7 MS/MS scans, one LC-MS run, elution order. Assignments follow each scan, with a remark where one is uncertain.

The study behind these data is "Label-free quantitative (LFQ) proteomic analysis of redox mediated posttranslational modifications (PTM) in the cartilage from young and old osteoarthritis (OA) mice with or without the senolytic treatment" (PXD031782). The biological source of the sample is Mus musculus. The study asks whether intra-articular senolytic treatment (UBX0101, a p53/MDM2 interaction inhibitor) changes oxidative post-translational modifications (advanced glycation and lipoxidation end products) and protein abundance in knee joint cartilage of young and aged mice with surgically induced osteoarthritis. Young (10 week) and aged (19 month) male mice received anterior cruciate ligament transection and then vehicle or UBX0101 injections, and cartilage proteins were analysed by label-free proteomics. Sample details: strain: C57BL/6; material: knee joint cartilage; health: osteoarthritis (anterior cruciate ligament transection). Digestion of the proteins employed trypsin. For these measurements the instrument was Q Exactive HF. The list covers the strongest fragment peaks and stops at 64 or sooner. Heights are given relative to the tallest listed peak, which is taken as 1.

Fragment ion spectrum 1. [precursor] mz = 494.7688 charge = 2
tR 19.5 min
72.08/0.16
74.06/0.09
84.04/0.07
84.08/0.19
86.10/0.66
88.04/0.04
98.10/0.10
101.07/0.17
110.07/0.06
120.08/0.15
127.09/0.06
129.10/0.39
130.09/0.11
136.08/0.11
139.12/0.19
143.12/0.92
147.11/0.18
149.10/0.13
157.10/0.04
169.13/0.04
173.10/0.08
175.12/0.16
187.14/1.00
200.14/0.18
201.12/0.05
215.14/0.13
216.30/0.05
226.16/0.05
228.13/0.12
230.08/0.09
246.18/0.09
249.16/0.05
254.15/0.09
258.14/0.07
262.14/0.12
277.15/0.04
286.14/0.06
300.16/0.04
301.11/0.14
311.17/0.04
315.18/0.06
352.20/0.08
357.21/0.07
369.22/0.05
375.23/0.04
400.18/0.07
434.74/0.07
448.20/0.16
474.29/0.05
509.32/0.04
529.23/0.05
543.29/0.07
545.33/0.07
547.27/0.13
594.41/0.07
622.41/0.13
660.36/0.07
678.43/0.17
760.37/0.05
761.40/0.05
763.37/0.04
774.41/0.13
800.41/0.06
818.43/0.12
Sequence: (cam)-IGTLVGEDK - good
Marked peaks:
- y(1), 147.11
- y(2), 262.14
- y(4), 448.20
- y(5), 547.27
- y(6), 660.36
- y(7), 761.40
- y(8), 818.43
- b(2), 228.13
- y(1)-H2O, 129.10
- y(1)-NH3, 130.09
- y(8)-H2O, 800.41
- b(3)-H2O, 311.17
- a(1), 143.12
- a(2), 200.14
- internal-VGE, 286.14
- imm(V), 72.08
- imm(T), 74.06
- imm(E-H2O), 84.04
- imm(K-NH3), 84.08
- imm(L/I), 86.10
- imm(D), 88.04

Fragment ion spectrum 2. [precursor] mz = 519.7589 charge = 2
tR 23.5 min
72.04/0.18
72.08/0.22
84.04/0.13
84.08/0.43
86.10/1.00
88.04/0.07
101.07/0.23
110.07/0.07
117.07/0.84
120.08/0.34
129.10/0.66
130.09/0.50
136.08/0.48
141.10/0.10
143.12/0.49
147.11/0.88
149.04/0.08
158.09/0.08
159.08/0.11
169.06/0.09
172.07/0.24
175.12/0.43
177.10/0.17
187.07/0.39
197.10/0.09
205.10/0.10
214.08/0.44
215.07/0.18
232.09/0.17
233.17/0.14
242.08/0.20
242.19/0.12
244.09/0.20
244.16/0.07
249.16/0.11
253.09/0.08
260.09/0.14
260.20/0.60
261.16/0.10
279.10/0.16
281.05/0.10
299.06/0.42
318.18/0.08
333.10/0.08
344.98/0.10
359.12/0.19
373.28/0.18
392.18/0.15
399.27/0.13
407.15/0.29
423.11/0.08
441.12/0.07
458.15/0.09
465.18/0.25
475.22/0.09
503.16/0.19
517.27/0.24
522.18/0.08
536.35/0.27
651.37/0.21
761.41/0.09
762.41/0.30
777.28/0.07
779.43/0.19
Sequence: (cam)-SDQDYILK - fair
Marked peaks:
- y(1), 147.11
- y(2), 260.20
- y(3), 373.28
- y(4), 536.35
- y(5), 651.37
- y(6), 779.43
- b(2), 260.09
- y(1)-H2O, 129.10
- y(1)-NH3, 130.09
- y(2)-H2O, 242.19
- y(6)-H2O, 761.41
- y(6)-NH3, 762.41
- b(2)-H2O, 242.08
- a(1), 117.07
- a(2), 232.09
- internal-DQ, 244.09
- internal-DY, 279.10
- internal-DQD, 359.12
- internal-DYI, 392.18
- internal-QDY, 407.15
- internal-DQDY, 522.18
- imm(Q-NH3), 84.04
- imm(K-NH3), 84.08
- imm(L/I), 86.10
- imm(D), 88.04
- imm(Q), 101.07
- imm(Y), 136.08

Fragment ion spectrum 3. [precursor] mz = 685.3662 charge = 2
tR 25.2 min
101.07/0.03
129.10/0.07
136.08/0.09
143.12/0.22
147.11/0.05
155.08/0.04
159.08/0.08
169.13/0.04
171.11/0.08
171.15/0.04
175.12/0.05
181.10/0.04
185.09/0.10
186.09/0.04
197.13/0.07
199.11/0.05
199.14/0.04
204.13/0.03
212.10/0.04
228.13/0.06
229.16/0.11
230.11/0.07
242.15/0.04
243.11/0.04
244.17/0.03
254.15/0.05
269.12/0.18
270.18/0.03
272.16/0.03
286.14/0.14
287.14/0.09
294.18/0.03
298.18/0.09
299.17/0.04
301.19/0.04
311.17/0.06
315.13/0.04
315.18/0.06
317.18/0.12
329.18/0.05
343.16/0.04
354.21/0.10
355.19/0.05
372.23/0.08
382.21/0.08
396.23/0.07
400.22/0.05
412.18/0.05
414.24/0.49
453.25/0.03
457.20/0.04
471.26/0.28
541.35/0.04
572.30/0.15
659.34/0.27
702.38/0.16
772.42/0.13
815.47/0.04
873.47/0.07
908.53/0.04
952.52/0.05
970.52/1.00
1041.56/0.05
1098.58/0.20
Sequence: TGIGAPTISTGPP(ox)GK - fair
Marked peaks:
- y(1), 147.11
- y(2), 204.13
- y(3), 317.18
- y(4), 414.24
- y(5), 471.26
- y(6), 572.30
- y(7), 659.34
- y(8), 772.42
- y(9), 873.47
- y(10), 970.52
- y(11), 1041.56
- y(12), 1098.58
- b(2), 159.08
- b(3), 272.16
- b(4), 329.18
- b(5), 400.22
- y(1)-H2O, 129.10
- y(3)-H2O, 299.17
- y(4)-H2O, 396.23
- y(10)-H2O, 952.52
- b(3)-H2O, 254.15
- b(4)-H2O, 311.17
- b(5)-H2O, 382.21
- a(3), 244.17
- a(4), 301.19
- a(5), 372.23
- internal-GI-CO, 143.12
- internal-GP, 155.08
- internal-GI, 171.11
- internal-PT-H2O, 181.10
- internal-PT, 199.11
- internal-GIG, 228.13
- internal-IGA, 242.15
- internal-STGP, 343.16

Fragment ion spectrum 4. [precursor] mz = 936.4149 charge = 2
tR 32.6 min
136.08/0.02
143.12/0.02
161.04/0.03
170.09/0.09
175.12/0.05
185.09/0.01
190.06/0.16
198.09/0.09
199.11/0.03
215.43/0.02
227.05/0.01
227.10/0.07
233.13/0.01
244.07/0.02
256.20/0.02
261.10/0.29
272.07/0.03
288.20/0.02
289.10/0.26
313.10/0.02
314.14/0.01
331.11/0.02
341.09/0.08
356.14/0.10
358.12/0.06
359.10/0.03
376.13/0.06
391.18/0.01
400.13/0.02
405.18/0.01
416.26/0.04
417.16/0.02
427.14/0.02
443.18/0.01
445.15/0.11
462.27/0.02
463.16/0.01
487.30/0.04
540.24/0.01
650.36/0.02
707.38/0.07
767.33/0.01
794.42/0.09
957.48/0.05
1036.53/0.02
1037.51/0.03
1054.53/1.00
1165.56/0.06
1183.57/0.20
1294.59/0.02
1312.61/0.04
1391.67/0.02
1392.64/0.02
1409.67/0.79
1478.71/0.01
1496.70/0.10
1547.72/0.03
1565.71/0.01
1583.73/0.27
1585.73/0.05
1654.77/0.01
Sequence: (cam)-C(cam)ASSPEEPYSGYAGALR - fair
Marked peaks:
- y(1), 175.12
- y(2), 288.20
- y(4), 416.26
- y(5), 487.30
- y(6), 650.36
- y(7), 707.38
- y(8), 794.42
- y(9), 957.48
- y(10), 1054.53
- y(11), 1183.57
- y(12), 1312.61
- y(13), 1409.67
- y(14), 1496.70
- y(15), 1583.73
- y(16), 1654.77
- b(2), 289.10
- b(3), 376.13
- b(4), 463.16
- y(10)-H2O, 1036.53
- y(10)-NH3, 1037.51
- y(11)-H2O, 1165.56
- y(12)-H2O, 1294.59
- y(13)-H2O, 1391.67
- y(13)-NH3, 1392.64
- y(15)-H2O, 1565.71
- b(3)-H2O, 358.12
- b(4)-H2O, 445.15
- a(1), 190.06
- a(2), 261.10
- internal-SP, 185.09
- internal-PE-CO, 199.11
- internal-PE, 227.10
- internal-SPE, 314.14
- internal-PEE, 356.14
- internal-PYSG, 405.18
- internal-SPEE, 443.18
- imm(Y), 136.08

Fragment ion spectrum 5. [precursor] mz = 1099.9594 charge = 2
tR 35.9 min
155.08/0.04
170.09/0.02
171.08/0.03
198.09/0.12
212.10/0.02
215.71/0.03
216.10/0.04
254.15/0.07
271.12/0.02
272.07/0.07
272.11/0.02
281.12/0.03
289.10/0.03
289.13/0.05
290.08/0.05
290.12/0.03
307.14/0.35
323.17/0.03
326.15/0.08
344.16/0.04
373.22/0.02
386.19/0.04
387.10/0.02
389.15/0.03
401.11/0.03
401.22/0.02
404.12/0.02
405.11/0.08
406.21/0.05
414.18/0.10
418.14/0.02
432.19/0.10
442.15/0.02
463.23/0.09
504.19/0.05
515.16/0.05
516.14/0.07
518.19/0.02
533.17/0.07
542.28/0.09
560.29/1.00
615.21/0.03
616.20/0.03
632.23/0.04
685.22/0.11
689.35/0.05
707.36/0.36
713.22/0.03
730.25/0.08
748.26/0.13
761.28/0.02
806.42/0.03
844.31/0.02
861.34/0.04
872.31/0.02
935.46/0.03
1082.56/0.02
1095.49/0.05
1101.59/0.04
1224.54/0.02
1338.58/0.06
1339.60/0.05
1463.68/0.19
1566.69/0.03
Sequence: (cam)-GTQC(cam)EDINEC(cam)EVFPGVC(cam)K - fair
Marked peaks:
- y(2), 307.14
- y(3), 406.21
- y(4), 463.23
- y(5), 560.29
- y(6), 707.36
- y(7), 806.42
- y(8), 935.46
- y(9), 1095.49
- y(10), 1224.54
- y(11), 1338.58
- y(13), 1566.69
- b(2), 216.10
- b(3), 344.16
- b(4), 504.19
- b(6), 748.26
- b(7), 861.34
- y(2)-H2O, 289.13
- y(2)-NH3, 290.12
- b(2)-H2O, 198.09
- b(3)-H2O, 326.15
- b(5)-H2O, 615.21
- b(5)-NH3, 616.20
- b(6)-H2O, 730.25
- b(7)-NH3, 844.31
- internal-PG, 155.08
- internal-PGV, 254.15
- internal-C(cam)E-H2O, 272.07
- internal-QC(cam), 289.10
- internal-C(cam)E, 290.08
- internal-C(cam)ED-H2O, 387.10
- internal-C(cam)EV, 389.15
- internal-VFPG, 401.22
- internal-NEC(cam), 404.12
- internal-C(cam)ED, 405.11
- internal-PGVC(cam), 414.18
- internal-QC(cam)E, 418.14
- internal-C(cam)EDI, 518.19
- internal-QC(cam)ED, 533.17

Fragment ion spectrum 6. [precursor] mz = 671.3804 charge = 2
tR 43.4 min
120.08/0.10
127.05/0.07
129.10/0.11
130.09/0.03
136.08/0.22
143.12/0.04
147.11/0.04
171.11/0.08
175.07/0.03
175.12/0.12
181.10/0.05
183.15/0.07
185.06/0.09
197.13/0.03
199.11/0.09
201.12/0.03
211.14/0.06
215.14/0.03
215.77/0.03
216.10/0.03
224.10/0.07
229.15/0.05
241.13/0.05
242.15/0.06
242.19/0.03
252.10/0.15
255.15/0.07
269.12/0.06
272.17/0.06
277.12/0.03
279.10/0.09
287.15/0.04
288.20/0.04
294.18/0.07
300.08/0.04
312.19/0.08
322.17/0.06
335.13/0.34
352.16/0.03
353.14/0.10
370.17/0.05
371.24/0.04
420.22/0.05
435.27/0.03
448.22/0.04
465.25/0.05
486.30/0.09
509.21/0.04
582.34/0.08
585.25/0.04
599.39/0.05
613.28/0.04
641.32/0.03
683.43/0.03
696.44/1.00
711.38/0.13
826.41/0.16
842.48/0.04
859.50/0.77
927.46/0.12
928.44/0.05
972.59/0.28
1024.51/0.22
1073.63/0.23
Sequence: (cam)-NPTIYPLTLPR - fair
Marked peaks:
- y(1), 175.12
- y(2), 272.17
- y(4), 486.30
- y(5), 599.39
- y(6), 696.44
- y(7), 859.50
- y(8), 972.59
- y(9), 1073.63
- b(2), 269.12
- b(3), 370.17
- y(2)-NH3, 255.15
- y(7)-NH3, 842.48
- b(2)-NH3, 252.10
- b(3)-H2O, 352.16
- b(3)-NH3, 353.14
- b(4)-H2O, 465.25
- a(2), 241.13
- internal-PT-CO, 171.11
- internal-PT-H2O, 181.10
- internal-PL-CO, 183.15
- internal-TI-H2O, 197.13
- internal-PT, 199.11
- internal-PL, 211.14
- internal-TI, 215.14
- internal-PTI-H2O, 294.18
- internal-PTI, 312.19
- imm(Y), 136.08

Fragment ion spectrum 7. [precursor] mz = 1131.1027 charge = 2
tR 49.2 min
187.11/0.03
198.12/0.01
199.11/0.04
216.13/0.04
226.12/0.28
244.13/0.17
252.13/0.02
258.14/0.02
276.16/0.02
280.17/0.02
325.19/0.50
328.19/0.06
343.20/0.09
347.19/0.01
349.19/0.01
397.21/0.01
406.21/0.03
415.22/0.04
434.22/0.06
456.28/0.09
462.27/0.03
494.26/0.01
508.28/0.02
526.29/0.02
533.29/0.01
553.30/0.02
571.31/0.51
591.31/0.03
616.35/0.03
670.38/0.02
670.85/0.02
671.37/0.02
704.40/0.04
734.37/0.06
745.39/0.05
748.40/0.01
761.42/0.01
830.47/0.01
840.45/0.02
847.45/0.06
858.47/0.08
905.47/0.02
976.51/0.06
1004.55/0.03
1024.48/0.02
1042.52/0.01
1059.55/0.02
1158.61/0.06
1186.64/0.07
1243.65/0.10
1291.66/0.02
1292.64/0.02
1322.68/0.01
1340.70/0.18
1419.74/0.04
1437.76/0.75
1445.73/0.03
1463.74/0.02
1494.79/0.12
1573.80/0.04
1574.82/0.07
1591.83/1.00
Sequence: (cam)-VSVLDVPGPPGPIEISNVSAEK - fair
Marked peaks:
- y(2), 276.16
- y(3), 347.19
- y(4), 434.22
- y(5), 533.29
- y(7), 734.37
- y(8), 847.45
- y(11), 1186.64
- y(12), 1243.65
- y(13), 1340.70
- y(13)²⁺, 670.85
- y(14), 1437.76
- y(15), 1494.79
- y(16), 1591.83
- b(2), 244.13
- b(3), 343.20
- b(4), 456.28
- b(5), 571.31
- b(6), 670.38
- y(2)-H2O, 258.14
- y(13)-H2O, 1322.68
- y(14)-H2O, 1419.74
- y(16)-H2O, 1573.80
- y(16)-NH3, 1574.82
- b(2)-H2O, 226.12
- b(3)-H2O, 325.19
- b(5)-H2O, 553.30
- a(2), 216.13
- internal-SV, 187.11
- internal-PGP, 252.13
- internal-VLD, 328.19
- internal-PGPP, 349.19
- internal-GPIE, 397.21
- internal-PGPPG, 406.21
- internal-SVLD, 415.22
- internal-PPGPI, 462.27
- internal-PGPIE, 494.26
- internal-PPGPIE, 591.31